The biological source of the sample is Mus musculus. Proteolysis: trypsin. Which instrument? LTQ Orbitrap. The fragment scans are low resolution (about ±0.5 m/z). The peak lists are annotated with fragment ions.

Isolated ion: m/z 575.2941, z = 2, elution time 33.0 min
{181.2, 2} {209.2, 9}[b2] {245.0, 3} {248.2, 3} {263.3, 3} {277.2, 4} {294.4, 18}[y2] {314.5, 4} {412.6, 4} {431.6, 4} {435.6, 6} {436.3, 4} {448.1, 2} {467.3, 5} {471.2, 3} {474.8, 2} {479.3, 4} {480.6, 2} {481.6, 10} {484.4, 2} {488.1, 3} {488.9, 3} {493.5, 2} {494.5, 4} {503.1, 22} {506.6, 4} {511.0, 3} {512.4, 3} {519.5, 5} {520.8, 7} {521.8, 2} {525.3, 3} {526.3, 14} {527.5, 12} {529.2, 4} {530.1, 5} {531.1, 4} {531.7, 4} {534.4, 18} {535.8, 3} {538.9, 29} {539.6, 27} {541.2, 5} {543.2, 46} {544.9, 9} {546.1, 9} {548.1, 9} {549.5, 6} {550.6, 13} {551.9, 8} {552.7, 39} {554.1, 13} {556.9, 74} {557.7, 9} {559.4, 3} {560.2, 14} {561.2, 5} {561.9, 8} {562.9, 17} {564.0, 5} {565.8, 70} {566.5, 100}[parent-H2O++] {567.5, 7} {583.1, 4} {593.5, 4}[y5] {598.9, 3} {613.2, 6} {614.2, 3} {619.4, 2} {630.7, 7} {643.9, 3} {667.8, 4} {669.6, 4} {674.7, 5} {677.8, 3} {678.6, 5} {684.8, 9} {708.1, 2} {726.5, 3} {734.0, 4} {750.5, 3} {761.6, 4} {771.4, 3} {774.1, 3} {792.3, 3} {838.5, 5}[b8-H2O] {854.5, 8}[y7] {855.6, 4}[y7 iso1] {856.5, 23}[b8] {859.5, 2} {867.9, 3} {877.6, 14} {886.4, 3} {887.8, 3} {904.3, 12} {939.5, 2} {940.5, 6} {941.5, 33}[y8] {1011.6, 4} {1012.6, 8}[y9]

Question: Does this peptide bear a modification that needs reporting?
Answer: Yes, the peptide is modified: oxidation on M5 and a heavy SILAC label on R10.

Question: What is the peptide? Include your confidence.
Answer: HASNM[+15.9949]LGELR[+6.0201] (confidence 95%)

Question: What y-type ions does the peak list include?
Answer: y2, y5, y7, y8 and y9.

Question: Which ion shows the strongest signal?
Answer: You are looking at parent-H2O++ at m/z 566.5, which corresponds to the whole peptide after loss of water.

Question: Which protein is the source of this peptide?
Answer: Vacuolar protein sorting-associated protein 35 (Vps35, Q9EQH3), residues 45 to 54.

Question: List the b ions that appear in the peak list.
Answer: b2 and b8.